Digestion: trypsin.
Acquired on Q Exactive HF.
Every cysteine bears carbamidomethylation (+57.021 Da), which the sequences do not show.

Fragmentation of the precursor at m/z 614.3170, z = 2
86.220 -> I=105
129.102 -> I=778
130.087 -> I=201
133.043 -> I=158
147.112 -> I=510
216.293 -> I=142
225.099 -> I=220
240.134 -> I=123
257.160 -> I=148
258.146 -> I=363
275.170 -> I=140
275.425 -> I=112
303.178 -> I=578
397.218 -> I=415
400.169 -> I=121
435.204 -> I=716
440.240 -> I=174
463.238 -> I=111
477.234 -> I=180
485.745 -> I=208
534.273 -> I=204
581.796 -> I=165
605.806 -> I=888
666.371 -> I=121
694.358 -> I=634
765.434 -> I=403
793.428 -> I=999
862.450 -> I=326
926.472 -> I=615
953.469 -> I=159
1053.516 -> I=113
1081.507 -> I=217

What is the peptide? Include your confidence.
SHDRVVVCQK (prob. 99%)

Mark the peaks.
y1-H2O (129.102), y1-NH3 (130.087), imm C(cam) (133.043), y1 (147.112), b2 (225.099), y2-H2O (257.160), y2-NH3 (258.146), y2 (275.170), b7^2 (397.218), y3 (435.204), b8^2 (477.234), y4 (534.273), prec-NH3^2 (605.806), a6 (666.371), b6 (694.358), a7 (765.434), b7 (793.428), b8 (953.469), a9 (1053.516), b9 (1081.507)